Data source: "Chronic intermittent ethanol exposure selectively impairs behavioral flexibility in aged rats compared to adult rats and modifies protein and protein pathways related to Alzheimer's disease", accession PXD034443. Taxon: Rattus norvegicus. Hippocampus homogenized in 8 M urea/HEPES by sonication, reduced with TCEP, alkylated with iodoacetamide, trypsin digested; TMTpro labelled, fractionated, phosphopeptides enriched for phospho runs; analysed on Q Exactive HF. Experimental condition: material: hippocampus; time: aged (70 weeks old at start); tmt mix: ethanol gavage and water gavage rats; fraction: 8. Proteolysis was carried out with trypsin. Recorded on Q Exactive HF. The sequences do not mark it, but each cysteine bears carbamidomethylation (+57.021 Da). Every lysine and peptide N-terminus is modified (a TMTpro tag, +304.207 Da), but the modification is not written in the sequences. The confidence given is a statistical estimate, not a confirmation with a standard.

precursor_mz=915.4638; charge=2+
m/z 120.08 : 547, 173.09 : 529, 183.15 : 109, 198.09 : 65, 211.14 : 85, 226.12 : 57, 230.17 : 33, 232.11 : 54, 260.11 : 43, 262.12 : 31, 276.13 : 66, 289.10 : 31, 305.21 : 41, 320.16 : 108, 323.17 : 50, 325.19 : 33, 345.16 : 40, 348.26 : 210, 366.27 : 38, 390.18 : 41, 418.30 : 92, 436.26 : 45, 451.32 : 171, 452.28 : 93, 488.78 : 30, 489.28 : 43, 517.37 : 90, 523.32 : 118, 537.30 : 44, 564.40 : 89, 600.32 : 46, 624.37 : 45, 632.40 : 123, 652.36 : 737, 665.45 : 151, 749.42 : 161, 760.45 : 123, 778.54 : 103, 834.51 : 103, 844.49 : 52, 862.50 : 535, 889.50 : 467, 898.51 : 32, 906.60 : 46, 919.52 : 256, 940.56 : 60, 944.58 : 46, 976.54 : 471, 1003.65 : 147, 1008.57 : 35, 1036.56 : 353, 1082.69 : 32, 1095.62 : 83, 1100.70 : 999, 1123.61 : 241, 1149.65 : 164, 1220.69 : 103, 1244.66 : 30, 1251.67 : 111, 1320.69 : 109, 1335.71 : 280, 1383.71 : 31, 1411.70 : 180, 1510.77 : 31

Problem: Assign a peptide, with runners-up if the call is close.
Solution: FAEPIGGFQCVFPG
Confidence: confident
Next best: none

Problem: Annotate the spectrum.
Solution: F immonium = 120.08, y2 = 173.09, int. PI-CO = 183.15, int. PI = 211.14, int. CV-CO = 232.11, int. CV = 260.11, int. GGF = 262.12, int. FQ = 276.13, int. QC = 289.10, cleaved tag = 305.21, y3 = 320.16, int. PIGG = 325.19, int. GGFQ = 390.18, b1 = 452.28, b2 = 523.32, int. PIGGFQ = 600.32, a3 = 624.37, b3 = 652.36, b4 = 749.42, a5 = 834.51, b5-H2O = 844.49, b5 = 862.50, b6 = 919.52, b7 = 976.54, a8 = 1095.62, b8 = 1123.61, b9 = 1251.67, a10 = 1383.71, b10 = 1411.70, b11 = 1510.77

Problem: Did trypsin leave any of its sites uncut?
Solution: Missed cleavages: none.

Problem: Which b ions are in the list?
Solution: b1, b2, b3, b4, b5, b6, b7, b8, b9, b10 and b11.

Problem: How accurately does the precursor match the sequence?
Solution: The theoretical value, m/z 915.4644, yields a relative error of -0.7 ppm.